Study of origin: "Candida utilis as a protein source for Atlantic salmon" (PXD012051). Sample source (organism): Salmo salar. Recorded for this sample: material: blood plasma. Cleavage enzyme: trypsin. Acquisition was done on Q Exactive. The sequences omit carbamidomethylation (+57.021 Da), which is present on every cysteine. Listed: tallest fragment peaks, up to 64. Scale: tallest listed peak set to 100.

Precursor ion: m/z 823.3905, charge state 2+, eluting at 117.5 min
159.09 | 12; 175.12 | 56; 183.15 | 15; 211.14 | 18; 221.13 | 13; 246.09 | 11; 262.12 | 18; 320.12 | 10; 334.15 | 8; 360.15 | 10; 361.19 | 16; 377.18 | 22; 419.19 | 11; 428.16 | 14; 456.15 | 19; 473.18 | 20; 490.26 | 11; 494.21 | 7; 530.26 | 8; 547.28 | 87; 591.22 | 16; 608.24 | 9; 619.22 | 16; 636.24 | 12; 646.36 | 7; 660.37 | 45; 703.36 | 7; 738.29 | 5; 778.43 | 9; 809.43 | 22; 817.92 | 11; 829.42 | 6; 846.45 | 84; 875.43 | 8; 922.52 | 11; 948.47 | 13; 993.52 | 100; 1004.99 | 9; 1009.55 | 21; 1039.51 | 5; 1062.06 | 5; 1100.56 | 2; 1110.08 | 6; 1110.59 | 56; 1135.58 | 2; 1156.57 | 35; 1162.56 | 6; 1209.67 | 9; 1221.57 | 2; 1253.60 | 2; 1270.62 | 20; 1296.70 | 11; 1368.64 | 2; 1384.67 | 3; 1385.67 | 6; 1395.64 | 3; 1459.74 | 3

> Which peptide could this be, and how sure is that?
GGFNNYFWIGLSDR, probability 99%

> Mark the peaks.
y1 175.12 | y3 377.18 | y4 490.26 | y5 547.28 | y6 660.37 | y7 846.45 | y8 993.52 | y9 1156.57 | y10 1270.62 | y11 1384.67 | b3 262.12 | y3-NH3 360.15 | y5-NH3 530.26 | y7-NH3 829.42 | y10-NH3 1253.60 | b5-NH3 473.18 | b6-NH3 636.24 | int(FW) 334.15 | imm(W) 159.09

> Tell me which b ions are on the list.
b3.

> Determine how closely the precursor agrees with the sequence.
The calculated m/z comes out at 823.3915, for an error of -1.2 ppm.

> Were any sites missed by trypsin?
It has none.

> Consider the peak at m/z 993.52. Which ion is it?
m/z 993.52 is labelled y8, which refers to the last 8 residues (FWIGLSDR), charge 1+.